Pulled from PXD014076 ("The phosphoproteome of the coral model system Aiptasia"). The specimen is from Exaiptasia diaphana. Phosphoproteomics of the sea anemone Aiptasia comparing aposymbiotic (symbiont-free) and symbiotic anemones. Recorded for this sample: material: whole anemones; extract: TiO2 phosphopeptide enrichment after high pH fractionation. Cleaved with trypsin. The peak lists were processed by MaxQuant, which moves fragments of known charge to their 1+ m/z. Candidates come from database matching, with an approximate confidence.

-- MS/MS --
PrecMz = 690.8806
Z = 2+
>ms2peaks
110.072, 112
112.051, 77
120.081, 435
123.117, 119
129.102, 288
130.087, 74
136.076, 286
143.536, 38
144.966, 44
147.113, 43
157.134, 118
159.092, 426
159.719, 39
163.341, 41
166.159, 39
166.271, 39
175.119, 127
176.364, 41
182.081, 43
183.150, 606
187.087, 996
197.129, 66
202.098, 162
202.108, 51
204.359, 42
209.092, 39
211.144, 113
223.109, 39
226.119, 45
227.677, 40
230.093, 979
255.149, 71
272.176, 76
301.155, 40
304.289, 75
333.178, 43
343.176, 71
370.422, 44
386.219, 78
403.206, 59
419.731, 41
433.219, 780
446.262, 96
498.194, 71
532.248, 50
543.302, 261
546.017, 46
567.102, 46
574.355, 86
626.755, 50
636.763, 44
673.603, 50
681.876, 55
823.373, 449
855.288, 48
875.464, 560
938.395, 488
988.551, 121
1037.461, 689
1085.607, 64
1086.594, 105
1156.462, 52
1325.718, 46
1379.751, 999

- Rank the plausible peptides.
  - [Gln->pyro-Glu]-QLAPIWDKLGEK: high, 99%

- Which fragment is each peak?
  y1 147.11, y3 333.18, y4 446.26, y5 574.36, y7 875.46, y8 988.55, y9 1085.61, y9²⁺ 543.30, y1-H2O 129.10, y1-NH3 130.09, a2 197.13, precursor-H2O²⁺ 681.88, imm. W 159.09

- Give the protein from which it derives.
  Protein disulfide-isomerase (A0A913X8F3), residues 399 to 410.

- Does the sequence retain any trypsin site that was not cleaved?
  1, after K8.

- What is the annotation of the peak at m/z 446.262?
  What appears at m/z 446.262 is y4, namely the last 4 residues (LGEK), charge 1+.